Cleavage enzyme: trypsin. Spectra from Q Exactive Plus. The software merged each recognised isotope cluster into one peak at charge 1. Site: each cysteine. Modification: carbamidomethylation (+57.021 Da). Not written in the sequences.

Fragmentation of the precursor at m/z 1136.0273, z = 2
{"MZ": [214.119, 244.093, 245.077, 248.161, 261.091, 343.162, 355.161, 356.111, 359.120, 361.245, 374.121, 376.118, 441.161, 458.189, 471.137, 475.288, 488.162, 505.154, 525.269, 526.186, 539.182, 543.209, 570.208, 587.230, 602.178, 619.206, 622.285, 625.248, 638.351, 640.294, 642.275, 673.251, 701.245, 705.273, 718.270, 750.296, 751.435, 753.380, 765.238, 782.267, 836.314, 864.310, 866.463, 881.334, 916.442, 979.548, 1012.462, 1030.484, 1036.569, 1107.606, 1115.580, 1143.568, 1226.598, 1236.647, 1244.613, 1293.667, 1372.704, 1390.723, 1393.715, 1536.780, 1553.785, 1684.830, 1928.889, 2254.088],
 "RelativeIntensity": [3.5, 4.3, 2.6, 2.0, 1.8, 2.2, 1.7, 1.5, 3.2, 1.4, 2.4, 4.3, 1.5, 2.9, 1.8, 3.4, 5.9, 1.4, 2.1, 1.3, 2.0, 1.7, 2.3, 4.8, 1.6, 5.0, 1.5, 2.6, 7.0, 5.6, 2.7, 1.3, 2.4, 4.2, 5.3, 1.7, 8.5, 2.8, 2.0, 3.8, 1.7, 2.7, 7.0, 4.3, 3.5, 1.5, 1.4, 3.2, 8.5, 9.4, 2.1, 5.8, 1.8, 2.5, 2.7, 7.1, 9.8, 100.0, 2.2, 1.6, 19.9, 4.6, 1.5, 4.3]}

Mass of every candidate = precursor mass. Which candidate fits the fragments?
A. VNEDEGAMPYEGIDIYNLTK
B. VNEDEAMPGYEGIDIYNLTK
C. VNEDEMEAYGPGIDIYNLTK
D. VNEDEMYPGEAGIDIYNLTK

Final answer: D, VNEDEMYPGEAGIDIYNLTK. Ion matches (b and y): 14 for A, 14 for B, 16 for C and 21 for D.

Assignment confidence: confident
Peak labels:
mz,ion
248.161,y2 +TK
361.245,y3 +L
475.288,y4 +N
638.351,y5 +Y
751.435,y6 +I
866.463,y7 +D
979.548,y8 +I
1036.569,y9 +G
1107.606,y10 +A
1236.647,y11 +E
1293.667,y12 +G
1390.723,y13 +P
1553.785,y14 +Y
1684.830,y15 +M
1928.889,y17 +DE
214.119,b2 +VN
343.162,b3 +E
458.189,b4 +D
587.230,b5 +E
718.270,b6 +M
881.334,b7 +Y
1372.704,y13-H2O
441.161,b4-NH3
570.208,b5-NH3
701.245,b6-NH3
864.310,b7-NH3
244.093,int NE
245.077,int ED
261.091,int EM
355.161,int PGEA
356.111,int EDE-H2O
359.120,int NED
374.121,int EDE
376.118,int DEM
488.162,int NEDE
525.269,int PGEAGI
539.182,int DEMY